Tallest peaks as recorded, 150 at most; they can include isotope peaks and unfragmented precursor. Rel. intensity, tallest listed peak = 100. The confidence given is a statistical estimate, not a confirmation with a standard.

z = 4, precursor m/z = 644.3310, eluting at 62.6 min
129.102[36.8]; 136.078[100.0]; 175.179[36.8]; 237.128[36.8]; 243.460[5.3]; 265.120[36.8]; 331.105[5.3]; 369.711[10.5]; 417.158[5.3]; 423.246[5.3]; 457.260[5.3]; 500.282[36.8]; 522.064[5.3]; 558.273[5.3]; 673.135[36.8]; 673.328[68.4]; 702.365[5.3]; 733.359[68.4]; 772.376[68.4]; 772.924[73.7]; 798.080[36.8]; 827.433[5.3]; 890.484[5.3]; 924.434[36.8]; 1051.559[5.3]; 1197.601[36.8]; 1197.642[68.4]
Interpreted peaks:
  136.078 Imm-Y
  673.328 b7
  772.376 b8
  500.282 y4
  1197.601 y9
  558.273 b6
Hits:
* SKDGGLDVIETYVFWNLHEPVR: 60%

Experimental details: The sample was sourced from Vitis vinifera. Sample conditions: material: leaf apoplastic fluid; extract: apoplastic proteins, methanol/ammonium acetate precipitated, in-gel trypsin digest. Protease: trypsin. Measurements were performed with TripleTOF 6600 as the instrument.